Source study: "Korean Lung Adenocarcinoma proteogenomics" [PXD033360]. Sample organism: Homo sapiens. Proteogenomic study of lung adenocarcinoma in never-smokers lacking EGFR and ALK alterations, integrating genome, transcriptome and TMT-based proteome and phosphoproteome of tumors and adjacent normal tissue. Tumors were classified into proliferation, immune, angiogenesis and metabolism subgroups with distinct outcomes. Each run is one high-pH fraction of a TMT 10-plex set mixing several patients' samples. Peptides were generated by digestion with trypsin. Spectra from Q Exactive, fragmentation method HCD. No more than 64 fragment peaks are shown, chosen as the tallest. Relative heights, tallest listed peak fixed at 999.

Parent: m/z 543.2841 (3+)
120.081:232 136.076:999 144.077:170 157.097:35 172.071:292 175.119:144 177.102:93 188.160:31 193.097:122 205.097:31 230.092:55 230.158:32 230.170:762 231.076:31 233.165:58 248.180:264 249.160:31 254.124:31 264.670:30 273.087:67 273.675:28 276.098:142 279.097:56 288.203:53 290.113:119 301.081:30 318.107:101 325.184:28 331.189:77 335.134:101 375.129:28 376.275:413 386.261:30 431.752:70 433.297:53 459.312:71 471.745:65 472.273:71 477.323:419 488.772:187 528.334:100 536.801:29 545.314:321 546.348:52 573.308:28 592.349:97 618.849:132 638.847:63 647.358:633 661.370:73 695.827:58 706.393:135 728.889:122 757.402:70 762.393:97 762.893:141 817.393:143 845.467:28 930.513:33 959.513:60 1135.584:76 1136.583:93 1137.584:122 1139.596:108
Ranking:
#1 NGYGFINRNDTK(+229.16) - 99%
Monoisotopic mass: 1626.8317 Da | Error: -0.8 ppm | Matched intensity: 67% | Order not shown by the fragments: none
Annotated peaks:
  120.081 Imm-F
  136.076 Imm-Y
  144.077 a2
  172.071 b2
  177.102 GF-CO internal
  205.097 GF internal
  230.158 y2-H2O^2
  230.170 tag ion
  318.107 b3-NH3
  335.134 b3
  375.129 b4-NH3
  376.275 y1
  431.752 y5^2
  459.312 y2-H2O
  477.323 y2
  488.772 y6^2
  536.801 y7-NH3^2
  545.314 y7^2
  592.349 y3
  618.849 y8^2
  638.847 y9-NH3^2
  647.358 y9^2
  706.393 y4
  728.889 y10^2
  757.402 y11^2
  845.467 y5-NH3
  959.513 y6-NH3